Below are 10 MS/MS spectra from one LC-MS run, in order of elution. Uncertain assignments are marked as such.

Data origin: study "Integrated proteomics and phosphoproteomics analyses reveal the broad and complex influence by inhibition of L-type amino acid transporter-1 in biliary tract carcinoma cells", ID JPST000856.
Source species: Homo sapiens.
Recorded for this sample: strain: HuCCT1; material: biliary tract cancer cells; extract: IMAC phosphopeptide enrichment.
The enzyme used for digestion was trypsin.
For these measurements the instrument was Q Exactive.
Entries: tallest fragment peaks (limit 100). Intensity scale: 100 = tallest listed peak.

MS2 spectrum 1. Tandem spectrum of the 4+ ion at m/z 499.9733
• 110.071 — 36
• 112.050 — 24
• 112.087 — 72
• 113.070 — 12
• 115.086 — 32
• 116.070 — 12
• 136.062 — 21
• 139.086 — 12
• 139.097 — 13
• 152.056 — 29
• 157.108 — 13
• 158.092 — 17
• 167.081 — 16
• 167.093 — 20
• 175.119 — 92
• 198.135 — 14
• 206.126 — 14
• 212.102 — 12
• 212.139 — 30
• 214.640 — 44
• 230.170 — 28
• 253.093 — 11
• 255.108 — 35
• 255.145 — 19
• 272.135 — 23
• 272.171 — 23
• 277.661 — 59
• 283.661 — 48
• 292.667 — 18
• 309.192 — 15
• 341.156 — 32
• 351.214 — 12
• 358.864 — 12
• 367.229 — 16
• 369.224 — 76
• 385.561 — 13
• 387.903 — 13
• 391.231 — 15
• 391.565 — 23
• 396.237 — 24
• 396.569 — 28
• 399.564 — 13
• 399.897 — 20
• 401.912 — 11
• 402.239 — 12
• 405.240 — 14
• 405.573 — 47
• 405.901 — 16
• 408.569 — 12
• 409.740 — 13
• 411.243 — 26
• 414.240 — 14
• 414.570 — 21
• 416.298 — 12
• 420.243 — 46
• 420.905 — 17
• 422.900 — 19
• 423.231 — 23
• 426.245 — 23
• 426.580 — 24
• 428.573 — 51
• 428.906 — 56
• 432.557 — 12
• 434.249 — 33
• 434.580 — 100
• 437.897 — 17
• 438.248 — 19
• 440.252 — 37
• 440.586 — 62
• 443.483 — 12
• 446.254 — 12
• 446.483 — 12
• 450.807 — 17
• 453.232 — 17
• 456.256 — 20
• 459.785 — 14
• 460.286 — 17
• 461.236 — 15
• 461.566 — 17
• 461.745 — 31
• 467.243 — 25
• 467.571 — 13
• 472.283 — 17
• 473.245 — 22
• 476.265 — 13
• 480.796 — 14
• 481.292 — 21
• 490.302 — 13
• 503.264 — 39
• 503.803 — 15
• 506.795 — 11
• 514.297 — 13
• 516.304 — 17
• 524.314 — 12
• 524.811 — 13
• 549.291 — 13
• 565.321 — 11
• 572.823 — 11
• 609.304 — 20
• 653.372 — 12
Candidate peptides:
- [TMT6plex]-HFRHDT[Phospho]PDSS[Phospho]PRR (prob. 0.95)
Formula: C75[13C]4H124N27[15N]O29P2
Mass error: -1.4 ppm
Residues whose order the peaks leave open: R3-D5, T6-S10, P11-R12
Identified fragments:
110.071: immonium H
112.087: immonium R-NH3
157.108: y1-H2O
158.092: y1-NH3
175.119: y1
206.126: y3-NH3++
214.640: y3++
230.170: cleaved tag
292.667: y5-H3PO4++
367.229: b1
411.243: y3-NH3
453.232: b5-NH3++
461.745: b5++
503.264: b6-H3PO4++
514.297: b2
609.304: b8-H3PO4++
653.372: b3-NH3

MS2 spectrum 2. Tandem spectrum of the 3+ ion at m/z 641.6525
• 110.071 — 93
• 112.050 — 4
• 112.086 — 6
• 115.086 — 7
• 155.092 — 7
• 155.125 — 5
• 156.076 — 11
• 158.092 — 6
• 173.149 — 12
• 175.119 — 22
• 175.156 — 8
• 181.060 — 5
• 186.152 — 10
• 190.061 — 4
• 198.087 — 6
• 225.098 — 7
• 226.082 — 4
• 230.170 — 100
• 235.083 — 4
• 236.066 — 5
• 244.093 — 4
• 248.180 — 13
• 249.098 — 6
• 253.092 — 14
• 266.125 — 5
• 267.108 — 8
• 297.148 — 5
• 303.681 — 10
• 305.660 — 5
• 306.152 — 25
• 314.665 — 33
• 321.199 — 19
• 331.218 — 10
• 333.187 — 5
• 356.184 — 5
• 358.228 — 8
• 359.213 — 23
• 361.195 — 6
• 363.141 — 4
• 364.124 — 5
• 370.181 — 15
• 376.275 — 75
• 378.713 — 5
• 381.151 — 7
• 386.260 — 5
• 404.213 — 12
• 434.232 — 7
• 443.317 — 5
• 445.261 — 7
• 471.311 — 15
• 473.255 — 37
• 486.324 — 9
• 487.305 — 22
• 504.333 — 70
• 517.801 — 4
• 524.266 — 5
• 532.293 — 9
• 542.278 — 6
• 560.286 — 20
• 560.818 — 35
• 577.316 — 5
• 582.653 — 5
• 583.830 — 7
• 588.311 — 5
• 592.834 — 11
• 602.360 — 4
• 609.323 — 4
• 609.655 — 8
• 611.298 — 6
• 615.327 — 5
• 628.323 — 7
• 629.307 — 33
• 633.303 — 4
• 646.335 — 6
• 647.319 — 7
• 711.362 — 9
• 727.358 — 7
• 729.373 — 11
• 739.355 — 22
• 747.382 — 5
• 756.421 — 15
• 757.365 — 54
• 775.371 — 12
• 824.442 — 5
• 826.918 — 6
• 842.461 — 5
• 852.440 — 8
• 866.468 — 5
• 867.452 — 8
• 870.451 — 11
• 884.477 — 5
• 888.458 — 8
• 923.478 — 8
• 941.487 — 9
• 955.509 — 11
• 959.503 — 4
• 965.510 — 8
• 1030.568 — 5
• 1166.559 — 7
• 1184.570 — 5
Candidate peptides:
- [TMT6plex]-ENSS[Phospho]QIAQDHQK[TMT6plex] (prob. 0.98)
Formula: C71[13C]8H130N21[15N]2O30P
Mass error: +2.9 ppm
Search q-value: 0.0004
Residues whose order the peaks leave open: S4-I6
Identified fragments:
110.071: immonium H
225.098: internal DH-CO
230.170: cleaved tag
244.093: internal QD
253.092: internal DH
266.125: internal HQ
321.199: y3++
331.218: a1
359.213: b1
376.275: y1
378.713: y4++
381.151: internal QDH
434.232: y5-NH3++
445.261: a2
473.255: b2
486.324: y2-H2O
487.305: y2-NH3
504.333: y2
532.293: a3
542.278: b3-H2O
560.286: b3
629.307: b4-H3PO4
756.421: y4
757.365: b5-H3PO4
866.468: y5-H2O
867.452: y5-NH3
870.451: b6-H3PO4
884.477: y5
941.487: b7-H3PO4
955.509: y6
1184.570: b9-H3PO4

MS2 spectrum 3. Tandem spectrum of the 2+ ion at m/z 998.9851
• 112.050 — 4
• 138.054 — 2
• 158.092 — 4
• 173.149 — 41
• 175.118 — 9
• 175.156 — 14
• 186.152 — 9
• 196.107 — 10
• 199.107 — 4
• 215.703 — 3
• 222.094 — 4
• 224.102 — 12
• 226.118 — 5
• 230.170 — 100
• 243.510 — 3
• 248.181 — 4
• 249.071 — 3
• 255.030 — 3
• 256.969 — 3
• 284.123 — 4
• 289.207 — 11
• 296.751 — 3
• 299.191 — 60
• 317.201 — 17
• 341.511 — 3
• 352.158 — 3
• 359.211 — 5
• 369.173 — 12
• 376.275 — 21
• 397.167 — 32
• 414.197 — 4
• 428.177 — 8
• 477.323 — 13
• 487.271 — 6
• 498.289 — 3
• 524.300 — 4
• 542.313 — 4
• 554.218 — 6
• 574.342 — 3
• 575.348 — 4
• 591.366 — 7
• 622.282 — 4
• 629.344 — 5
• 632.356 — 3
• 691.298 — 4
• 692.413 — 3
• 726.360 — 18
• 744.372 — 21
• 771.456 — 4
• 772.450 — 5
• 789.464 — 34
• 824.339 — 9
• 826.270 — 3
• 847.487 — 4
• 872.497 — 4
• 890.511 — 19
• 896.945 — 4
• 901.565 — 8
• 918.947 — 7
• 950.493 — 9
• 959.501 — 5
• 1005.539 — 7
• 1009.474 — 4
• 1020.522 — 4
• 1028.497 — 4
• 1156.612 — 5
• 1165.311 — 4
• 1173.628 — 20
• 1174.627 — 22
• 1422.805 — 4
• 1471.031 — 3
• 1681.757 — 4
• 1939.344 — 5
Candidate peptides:
- [TMT6plex]-S[Phospho]PQSDPADTPTNTK[TMT6plex] (prob. 0.98)
Formula: C75[13C]8H136N19[15N]2O33P
Mass error: +0.0 ppm
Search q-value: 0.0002
Residues whose order the peaks leave open: P2-Q3, S4-D5, P6-A7
Identified fragments:
230.170: cleaved tag
284.123: internal DPA
369.173: a1
376.275: y1
397.167: b1
414.197: internal TPTN
428.177: internal PQSD
477.323: y2
524.300: b3-H3PO4
574.342: y3-NH3
591.366: y3
622.282: b3
691.298: b4-H2O
692.413: y4
726.360: b5-H3PO4
771.456: y5-H2O
789.464: y5
824.339: b5
872.497: y6-H2O
890.511: y6
1005.539: y7
1009.474: b8-H3PO4
1156.612: y9-NH3
1173.628: y9
1174.627: y9 isotope

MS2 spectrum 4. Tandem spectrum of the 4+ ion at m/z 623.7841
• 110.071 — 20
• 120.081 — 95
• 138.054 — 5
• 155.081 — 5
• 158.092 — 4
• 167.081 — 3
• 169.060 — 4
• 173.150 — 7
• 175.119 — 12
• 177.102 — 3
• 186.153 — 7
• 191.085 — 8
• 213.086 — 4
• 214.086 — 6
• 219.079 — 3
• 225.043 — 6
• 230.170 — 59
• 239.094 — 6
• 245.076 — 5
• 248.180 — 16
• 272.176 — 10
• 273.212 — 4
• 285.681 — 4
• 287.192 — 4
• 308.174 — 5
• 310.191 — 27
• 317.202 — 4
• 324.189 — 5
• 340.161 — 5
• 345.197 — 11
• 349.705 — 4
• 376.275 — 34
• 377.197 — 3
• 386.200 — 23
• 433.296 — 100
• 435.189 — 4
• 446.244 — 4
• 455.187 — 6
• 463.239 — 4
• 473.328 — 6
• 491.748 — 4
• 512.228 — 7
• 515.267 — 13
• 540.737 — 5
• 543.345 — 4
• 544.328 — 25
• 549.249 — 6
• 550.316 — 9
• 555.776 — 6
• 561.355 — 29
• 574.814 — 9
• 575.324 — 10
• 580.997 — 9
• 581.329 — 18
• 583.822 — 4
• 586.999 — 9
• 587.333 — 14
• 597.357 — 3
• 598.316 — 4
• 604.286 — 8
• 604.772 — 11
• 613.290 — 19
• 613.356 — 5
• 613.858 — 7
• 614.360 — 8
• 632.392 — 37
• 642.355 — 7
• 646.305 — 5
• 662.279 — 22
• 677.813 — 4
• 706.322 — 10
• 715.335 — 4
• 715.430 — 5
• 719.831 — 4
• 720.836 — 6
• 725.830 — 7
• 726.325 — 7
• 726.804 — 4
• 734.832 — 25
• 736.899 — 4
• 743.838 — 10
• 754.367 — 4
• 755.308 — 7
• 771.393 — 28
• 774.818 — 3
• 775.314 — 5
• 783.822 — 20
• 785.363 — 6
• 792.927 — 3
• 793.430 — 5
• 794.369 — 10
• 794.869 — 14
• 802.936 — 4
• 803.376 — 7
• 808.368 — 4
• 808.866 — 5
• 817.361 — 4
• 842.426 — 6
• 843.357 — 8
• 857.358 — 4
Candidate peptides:
- [TMT6plex]-DGGRSS[Phospho]PGGQDEGGFM[Oxidation]AQGK[TMT6plex] (prob. 0.75)
- [TMT6plex]-DGGRS[Phospho]SPGGQDEGGFM[Oxidation]AQGK[TMT6plex] (prob. 0.15)
Identified fragments, assuming the first:
120.081: immonium F
155.081: internal PG
191.085: internal M[Oxidation]A-CO
219.079: internal M[Oxidation]A
230.170: cleaved tag
245.076: internal DE
308.174: b4++
317.202: a1
340.161: internal PGGQ
345.197: b1
376.275: y1
386.200: b6-H3PO4++
433.296: y2
435.189: b6++
455.187: internal PGGQD
463.239: b8-H3PO4++
491.748: b9-H3PO4++
512.228: b8++
540.737: b9++
543.345: y3-H2O
544.328: y3-NH3
555.776: b10-H3PO4++
561.355: y3
598.316: b4-NH3
613.290: b11-H3PO4++
632.392: y4
662.279: b11++
677.813: b12-H3PO4++
706.322: b13-H3PO4++
715.430: y5-CH4SO
726.804: b12++
734.832: b14-H3PO4++
755.308: b13++
771.393: b6-H3PO4
774.818: b14-H2O++
775.314: b14-NH3++
783.822: b14++
803.376: y14-H2O++
808.368: b15-H3PO4++
808.866: b15-H3PO4++ isotope
857.358: b15++

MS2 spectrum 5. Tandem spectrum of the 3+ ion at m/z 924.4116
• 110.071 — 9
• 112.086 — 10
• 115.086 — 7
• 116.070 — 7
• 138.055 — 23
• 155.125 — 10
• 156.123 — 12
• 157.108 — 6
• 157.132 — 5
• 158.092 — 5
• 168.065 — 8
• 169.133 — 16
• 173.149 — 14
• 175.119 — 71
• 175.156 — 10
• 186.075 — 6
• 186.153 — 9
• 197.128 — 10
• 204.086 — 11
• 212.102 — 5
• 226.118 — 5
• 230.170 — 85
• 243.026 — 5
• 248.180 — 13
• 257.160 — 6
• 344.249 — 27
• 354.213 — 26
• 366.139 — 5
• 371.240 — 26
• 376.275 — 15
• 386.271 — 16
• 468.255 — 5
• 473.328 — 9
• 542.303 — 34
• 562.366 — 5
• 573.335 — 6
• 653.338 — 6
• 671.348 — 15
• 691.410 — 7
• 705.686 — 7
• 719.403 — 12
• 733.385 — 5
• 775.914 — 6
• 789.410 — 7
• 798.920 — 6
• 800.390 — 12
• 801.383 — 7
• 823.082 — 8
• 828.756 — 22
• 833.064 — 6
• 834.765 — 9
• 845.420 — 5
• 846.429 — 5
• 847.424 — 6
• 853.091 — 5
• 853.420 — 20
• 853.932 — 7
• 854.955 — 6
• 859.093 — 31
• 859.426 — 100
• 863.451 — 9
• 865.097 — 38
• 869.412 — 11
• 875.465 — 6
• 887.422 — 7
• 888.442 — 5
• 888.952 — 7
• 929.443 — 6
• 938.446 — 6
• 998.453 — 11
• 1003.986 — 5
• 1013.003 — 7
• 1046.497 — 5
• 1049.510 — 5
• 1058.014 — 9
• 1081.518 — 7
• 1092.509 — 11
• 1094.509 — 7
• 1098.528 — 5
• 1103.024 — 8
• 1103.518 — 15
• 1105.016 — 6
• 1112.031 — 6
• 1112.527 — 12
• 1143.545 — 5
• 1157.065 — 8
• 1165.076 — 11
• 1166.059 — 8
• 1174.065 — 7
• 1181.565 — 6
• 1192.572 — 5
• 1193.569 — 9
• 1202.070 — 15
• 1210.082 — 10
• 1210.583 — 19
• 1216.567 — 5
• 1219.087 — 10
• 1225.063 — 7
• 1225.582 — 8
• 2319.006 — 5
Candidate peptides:
- [TMT6plex]-RGFEGSC[Carbamidomethyl]S[Phospho]QK[TMT6plex]ES[Phospho]EEGNPVR (prob. 0.98)
Formula: C102[13C]8H179N31[15N]2O44P2S
Mass error: -2.1 ppm
Residues whose order the peaks leave open: G2-E4, G5-S6, C7-S12, G15-N16, P17-V18
Identified fragments:
112.086: immonium R-NH3
157.108: y1-H2O
158.092: y1-NH3
175.119: y1
230.170: cleaved tag
257.160: y2-NH3
354.213: y3-NH3
371.240: y3
386.271: b1
468.255: y4-NH3
542.303: y5
562.366: a3
573.335: b3-NH3
653.338: y6-H2O
671.348: y6
691.410: a4
719.403: b4
789.410: b10-H3PO4++
800.390: y7
846.429: b6-NH3
853.932: b11-H3PO4++
863.451: b6
869.412: y8-H3PO4
998.453: y9-H3PO4
1092.509: b8-H3PO4

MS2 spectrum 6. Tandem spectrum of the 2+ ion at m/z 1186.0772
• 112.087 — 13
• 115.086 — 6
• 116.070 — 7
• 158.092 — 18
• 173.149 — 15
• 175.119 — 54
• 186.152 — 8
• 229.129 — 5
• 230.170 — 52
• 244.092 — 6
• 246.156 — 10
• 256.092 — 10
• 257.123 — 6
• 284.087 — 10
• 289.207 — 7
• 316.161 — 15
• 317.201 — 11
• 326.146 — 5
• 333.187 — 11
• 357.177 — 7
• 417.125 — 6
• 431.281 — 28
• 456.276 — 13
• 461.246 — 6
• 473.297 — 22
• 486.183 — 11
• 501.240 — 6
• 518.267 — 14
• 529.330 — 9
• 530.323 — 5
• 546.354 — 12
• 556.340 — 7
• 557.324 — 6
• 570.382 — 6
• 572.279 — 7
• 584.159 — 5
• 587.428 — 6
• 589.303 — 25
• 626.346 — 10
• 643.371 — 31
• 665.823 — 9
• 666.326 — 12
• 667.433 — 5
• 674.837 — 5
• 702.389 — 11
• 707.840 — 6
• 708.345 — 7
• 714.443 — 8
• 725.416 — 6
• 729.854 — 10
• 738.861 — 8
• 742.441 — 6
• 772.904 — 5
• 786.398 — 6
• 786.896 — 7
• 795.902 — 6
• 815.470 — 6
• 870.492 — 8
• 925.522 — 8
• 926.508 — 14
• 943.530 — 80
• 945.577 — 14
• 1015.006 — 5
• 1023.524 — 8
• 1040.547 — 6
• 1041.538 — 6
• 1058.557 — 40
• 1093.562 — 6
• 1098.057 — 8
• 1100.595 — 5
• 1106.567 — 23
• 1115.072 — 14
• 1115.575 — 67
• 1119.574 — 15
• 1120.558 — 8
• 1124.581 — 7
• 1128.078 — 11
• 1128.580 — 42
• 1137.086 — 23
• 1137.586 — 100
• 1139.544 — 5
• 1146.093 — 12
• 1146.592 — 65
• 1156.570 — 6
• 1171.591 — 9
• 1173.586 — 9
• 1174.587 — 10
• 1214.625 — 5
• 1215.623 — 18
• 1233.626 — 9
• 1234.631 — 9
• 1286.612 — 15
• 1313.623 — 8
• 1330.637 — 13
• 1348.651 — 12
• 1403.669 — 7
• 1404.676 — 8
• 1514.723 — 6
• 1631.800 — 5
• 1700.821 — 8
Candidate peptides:
- [TMT6plex]-SRTS[Phospho]VQTEDDQLIAGQSAR (prob. 0.75)
- [TMT6plex]-SRT[Phospho]SVQTEDDQLIAGQSAR (prob. 0.25)
Identified fragments, assuming the first:
112.087: immonium R-NH3
158.092: y1-NH3
175.119: y1
229.129: y2-NH3
230.170: cleaved tag
244.092: internal DQ
246.156: y2
257.123: internal AGQ
289.207: a1
316.161: y3-NH3
317.201: b1
333.187: y3
357.177: internal DQL
456.276: b2-NH3
461.246: y4
501.240: y5-NH3
518.267: y5
546.354: a3
556.340: b3-H2O
557.324: b3-NH3
572.279: y6-NH3
589.303: y6
643.371: b4-H3PO4
665.823: b10-H3PO4++
666.326: b10-H3PO4++ isotope
702.389: y7
729.854: b11-H3PO4++
742.441: b5-H3PO4
786.398: b12-H3PO4++
786.896: b12-H3PO4++ isotope
815.470: y8
870.492: b6-H3PO4
925.522: y9-H2O
926.508: y9-NH3
943.530: y9
1040.547: y10-H2O
1041.538: y10-NH3
1058.557: y10
1100.595: b8-H3PO4
1137.086: p-H3PO4++
1173.586: y11
1174.587: y11 isotope
1215.623: b9-H3PO4
1330.637: b10-H3PO4
1403.669: y13
1404.676: y13 isotope

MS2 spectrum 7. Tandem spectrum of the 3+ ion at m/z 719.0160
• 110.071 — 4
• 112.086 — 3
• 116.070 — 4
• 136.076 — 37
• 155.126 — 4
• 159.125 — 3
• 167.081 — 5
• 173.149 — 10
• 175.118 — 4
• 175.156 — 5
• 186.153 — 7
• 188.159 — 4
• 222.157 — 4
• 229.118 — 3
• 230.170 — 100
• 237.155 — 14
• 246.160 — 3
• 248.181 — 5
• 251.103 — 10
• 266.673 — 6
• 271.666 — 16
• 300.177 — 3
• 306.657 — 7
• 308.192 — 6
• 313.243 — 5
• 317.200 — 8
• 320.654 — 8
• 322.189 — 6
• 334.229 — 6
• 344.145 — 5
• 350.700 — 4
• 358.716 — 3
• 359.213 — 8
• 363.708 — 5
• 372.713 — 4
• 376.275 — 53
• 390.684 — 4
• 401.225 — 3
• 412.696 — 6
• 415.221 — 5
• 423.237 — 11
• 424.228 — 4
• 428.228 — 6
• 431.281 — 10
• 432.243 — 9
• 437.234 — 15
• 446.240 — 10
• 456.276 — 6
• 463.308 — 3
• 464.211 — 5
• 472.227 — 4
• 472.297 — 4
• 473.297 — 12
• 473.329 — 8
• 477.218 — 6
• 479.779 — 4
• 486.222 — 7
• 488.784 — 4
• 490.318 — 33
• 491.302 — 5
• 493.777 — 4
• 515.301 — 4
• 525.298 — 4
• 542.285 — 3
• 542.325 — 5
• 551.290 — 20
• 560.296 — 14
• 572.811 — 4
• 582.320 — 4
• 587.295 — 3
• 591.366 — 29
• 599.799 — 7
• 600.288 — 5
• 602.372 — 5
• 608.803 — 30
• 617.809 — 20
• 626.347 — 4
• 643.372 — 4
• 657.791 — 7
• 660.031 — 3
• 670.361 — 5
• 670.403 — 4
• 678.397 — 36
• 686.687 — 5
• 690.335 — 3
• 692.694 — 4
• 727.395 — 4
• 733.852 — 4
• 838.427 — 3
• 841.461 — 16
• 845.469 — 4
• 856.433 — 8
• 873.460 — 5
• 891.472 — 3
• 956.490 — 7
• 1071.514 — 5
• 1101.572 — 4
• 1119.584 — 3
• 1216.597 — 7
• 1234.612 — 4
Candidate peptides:
- [TMT6plex]-SRS[Phospho]TTELDDYSTNK[TMT6plex] (prob. 0.98)
Formula: C81[13C]8H146N21[15N]2O36P
Mass error: +0.7 ppm
Residues whose order the peaks leave open: T4-E6
Identified fragments:
112.086: immonium R-NH3
136.076: immonium Y
229.118: internal LD
230.170: cleaved tag
237.155: b2++
251.103: internal YS
271.666: b3-H3PO4++
317.200: b1
320.654: b3++
322.189: b4-H3PO4++
344.145: internal LDD
372.713: b5-H3PO4++
376.275: y1
412.696: b5-H2O++
437.234: b6-H3PO4++
456.276: b2-NH3
477.218: b6-H2O++
486.222: b6++
490.318: y2
493.777: b7-H3PO4++
542.325: b3-H3PO4
551.290: b8-H3PO4++
591.366: y3
608.803: b9-H3PO4++
643.372: b4-H3PO4
657.791: b9++
678.397: y4
690.335: b10-H3PO4++
733.852: b11-H3PO4++
841.461: y5
873.460: b6-H3PO4
956.490: y6
1071.514: y7
1101.572: b8-H3PO4
1216.597: b9-H3PO4

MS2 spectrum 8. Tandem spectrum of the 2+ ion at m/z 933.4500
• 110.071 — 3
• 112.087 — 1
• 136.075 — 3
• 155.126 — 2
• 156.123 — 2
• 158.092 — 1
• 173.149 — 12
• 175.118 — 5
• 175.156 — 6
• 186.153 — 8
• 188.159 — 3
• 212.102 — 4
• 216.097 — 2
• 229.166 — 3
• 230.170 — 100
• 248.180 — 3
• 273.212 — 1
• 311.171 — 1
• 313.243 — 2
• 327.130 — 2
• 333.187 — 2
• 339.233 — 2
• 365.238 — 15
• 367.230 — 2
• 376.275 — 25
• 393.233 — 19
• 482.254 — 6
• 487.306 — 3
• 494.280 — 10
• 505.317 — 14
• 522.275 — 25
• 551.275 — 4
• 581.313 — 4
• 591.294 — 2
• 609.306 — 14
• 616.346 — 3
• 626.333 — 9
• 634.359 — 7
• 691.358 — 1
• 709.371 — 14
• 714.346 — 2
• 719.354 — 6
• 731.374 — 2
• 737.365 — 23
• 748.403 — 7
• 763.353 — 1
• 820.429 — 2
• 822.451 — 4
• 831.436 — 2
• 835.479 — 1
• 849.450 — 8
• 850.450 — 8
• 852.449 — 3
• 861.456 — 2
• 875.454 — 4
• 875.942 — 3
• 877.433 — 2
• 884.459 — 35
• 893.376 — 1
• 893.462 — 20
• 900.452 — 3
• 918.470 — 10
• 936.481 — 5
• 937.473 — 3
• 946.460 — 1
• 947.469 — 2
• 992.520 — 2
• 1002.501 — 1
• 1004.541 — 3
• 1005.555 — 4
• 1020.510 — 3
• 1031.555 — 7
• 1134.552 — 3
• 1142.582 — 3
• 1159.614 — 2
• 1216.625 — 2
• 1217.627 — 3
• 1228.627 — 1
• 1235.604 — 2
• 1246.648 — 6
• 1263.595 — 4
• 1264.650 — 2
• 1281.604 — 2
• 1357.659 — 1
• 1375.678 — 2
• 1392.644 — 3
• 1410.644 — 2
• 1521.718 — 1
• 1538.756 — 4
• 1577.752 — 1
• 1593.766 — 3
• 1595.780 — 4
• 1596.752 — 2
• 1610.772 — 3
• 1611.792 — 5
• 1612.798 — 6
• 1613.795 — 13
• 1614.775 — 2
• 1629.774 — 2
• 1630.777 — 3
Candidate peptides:
- [TMT6plex]-YESQLS[Phospho]TNEEK[TMT6plex] (prob. 0.80)
- [TMT6plex]-YESQLST[Phospho]NEEK[TMT6plex] (prob. 0.20)
Identified fragments, assuming the first:
136.075: immonium Y
216.097: internal SQ
230.170: cleaved tag
365.238: a1
376.275: y1
393.233: b1
487.306: y2-H2O
494.280: a2
505.317: y2
522.275: b2
581.313: a3
591.294: b3-H2O
609.306: b3
616.346: y3-H2O
634.359: y3
709.371: a4
719.354: b4-H2O
731.374: y4-NH3
737.365: b4
748.403: y4
822.451: a5
831.436: y5-H2O
849.450: y5
850.450: b5
884.459: p-H3PO4++
918.470: y6-H3PO4
1020.510: b7-H3PO4
1031.555: y7-H3PO4
1134.552: b8-H3PO4
1159.614: y8-H3PO4
1246.648: y9-H3PO4
1263.595: b9-H3PO4
1375.678: y10-H3PO4
1392.644: b10-H3PO4

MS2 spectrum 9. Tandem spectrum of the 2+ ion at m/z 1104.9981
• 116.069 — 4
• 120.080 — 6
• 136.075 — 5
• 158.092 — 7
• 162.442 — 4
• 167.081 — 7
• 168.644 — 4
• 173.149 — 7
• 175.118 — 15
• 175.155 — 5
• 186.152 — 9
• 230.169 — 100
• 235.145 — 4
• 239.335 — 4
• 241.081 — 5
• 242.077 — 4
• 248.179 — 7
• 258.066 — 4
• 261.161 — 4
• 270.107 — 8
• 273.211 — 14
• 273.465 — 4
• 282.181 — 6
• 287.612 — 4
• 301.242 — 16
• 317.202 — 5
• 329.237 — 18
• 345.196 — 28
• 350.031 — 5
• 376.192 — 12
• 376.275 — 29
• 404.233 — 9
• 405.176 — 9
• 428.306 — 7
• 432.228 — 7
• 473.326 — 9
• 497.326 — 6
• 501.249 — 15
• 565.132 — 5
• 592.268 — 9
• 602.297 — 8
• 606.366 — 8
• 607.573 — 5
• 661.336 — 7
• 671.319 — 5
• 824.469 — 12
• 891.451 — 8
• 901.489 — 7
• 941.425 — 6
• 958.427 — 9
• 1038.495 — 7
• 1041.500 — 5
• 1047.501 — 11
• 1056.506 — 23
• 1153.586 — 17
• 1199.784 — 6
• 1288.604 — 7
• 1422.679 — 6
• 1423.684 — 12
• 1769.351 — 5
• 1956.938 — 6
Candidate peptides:
- [TMT6plex]-DSSTS[Phospho]PGDYVLSVSENSR (prob. 0.40)
- [TMT6plex]-DSS[Phospho]TSPGDYVLSVSENSR (prob. 0.30)
- [TMT6plex]-DSST[Phospho]SPGDYVLSVSENSR (prob. 0.15)
Identified fragments, assuming the first:
136.075: immonium Y
158.092: y1-NH3
175.118: y1
230.169: cleaved tag
270.107: internal PGD
317.202: a1
345.196: b1
376.192: y3
404.233: a2
432.228: b2
501.249: b3-H2O
592.268: y5
602.297: b4-H2O
891.451: y8
958.427: b8-H3PO4
1153.586: y10
1422.679: y13

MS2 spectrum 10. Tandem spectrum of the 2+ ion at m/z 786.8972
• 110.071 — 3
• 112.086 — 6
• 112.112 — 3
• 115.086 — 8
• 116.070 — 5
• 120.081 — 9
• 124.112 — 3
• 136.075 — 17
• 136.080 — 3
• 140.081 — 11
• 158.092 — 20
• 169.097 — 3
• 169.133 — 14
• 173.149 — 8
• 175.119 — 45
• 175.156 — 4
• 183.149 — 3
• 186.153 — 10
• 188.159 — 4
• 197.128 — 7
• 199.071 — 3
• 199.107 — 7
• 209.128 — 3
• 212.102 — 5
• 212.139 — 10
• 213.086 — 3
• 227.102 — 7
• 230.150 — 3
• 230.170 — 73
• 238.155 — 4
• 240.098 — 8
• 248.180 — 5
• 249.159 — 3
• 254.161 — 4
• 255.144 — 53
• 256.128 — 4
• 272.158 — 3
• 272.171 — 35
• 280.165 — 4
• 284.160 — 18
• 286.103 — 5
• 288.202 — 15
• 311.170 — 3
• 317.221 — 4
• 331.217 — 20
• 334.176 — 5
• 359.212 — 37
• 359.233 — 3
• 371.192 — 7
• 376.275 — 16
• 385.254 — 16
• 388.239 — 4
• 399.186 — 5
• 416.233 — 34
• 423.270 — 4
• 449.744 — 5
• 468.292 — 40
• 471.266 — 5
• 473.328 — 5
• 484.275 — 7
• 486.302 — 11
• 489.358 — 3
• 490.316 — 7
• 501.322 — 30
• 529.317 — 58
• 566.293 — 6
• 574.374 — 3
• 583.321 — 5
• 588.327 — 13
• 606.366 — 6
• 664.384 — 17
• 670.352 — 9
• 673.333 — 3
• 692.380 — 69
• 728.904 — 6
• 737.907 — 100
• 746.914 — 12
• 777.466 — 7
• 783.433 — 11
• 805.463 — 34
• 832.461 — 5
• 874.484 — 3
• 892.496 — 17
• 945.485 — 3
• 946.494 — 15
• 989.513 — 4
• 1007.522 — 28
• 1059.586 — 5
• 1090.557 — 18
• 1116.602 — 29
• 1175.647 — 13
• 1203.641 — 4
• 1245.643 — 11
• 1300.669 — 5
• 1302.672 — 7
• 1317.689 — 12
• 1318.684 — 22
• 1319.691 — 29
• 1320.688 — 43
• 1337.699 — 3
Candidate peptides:
- [TMT6plex]-EGLYLSDT[Phospho]LPR (prob. 0.99)
Formula: C64[13C]4H111N15[15N]O24P
Mass error: -0.1 ppm
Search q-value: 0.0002
Residues whose order the peaks leave open: none
Identified fragments:
112.086: immonium R-NH3
136.075: immonium Y
158.092: y1-NH3
175.119: y1
230.170: cleaved tag
254.161: y2-H2O
255.144: y2-NH3
272.171: y2
331.217: a1
334.176: internal GLY
359.212: b1
385.254: y3
388.239: a2
416.233: b2
468.292: y4-H3PO4
501.322: a3
529.317: b3
583.321: y5-H3PO4
664.384: a4
670.352: y6-H3PO4
692.380: b4
737.907: p-H3PO4++
777.466: a5
783.433: y7-H3PO4
805.463: b5
874.484: b6-H2O
892.496: b6
946.494: y8-H3PO4
989.513: b7-H2O
1007.522: b7
1059.586: y9-H3PO4
1090.557: b8-H3PO4
1116.602: y10-H3PO4
1203.641: b9-H3PO4